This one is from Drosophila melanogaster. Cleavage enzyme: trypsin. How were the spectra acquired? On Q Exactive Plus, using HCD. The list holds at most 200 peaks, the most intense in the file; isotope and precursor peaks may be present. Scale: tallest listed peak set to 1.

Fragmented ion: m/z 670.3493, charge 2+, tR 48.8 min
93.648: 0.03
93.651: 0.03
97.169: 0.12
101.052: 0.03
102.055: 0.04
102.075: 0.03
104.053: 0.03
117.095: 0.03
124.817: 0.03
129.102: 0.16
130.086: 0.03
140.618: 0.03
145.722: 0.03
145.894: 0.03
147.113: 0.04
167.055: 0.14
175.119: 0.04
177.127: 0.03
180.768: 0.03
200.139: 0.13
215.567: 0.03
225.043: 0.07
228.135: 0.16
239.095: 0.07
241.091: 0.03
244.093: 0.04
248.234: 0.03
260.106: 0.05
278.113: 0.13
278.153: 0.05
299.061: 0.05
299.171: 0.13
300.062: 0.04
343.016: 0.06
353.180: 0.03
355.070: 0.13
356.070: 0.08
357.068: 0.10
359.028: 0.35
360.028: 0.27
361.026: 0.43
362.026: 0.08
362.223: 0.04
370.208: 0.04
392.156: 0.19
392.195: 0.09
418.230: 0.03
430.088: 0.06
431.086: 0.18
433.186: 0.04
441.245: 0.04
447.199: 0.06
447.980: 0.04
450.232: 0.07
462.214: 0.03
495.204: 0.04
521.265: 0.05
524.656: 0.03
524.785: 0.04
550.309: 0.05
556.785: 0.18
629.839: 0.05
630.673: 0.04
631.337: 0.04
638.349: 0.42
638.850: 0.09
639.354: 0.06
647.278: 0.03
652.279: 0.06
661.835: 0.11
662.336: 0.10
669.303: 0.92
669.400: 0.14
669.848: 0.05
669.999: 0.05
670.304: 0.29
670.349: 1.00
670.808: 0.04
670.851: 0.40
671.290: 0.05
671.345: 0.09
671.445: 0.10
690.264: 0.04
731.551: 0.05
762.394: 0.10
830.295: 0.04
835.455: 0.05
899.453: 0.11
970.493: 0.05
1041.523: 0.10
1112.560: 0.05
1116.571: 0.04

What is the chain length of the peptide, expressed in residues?
It contains 12 residues.

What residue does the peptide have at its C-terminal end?
Arginine, i.e. R.

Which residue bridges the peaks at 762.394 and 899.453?
The spacing of 137.059 matches histidine (H), whose residue mass is 137.059.

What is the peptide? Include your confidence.
NLAAAHQAIM(+15.99)QR, 99%

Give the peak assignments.
104.053 is immonium M, 175.119 is y1, 200.139 is a2, 228.135 is b2, 299.171 is b3, 353.180 is b4-NH3, 370.208 is b4, 418.230 is y7-CH4SO++, 433.186 is y3-NH3, 441.245 is b5, 450.232 is y7++, 521.265 is y9++, 524.785 is y10-CH4SO++, 556.785 is y10++, 638.349 is precursor-CH4SO++, 638.850 is precursor-CH4SO++ isotope, 639.354 is precursor-CH4SO++ 2nd isotope, 661.835 is precursor-NH3++, 662.336 is precursor-NH3++ isotope, 670.349 is precursor++, 670.851 is precursor++ isotope, 762.394 is y6, 835.455 is y7-CH4SO, 899.453 is y7, 970.493 is y8, 1041.523 is y9, 1112.560 is y10

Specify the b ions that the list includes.
b2, b3, b4 and b5.

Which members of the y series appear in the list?
y1, y6, y7, y8, y9 and y10.

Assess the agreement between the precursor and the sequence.
We calculate m/z 670.3486, so the error is +1.0 ppm.

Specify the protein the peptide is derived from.
RING-type E3 ubiquitin transferase (CG1317, Q6AWJ1), residues 614 to 625 (other genes whose proteins hold it: 1).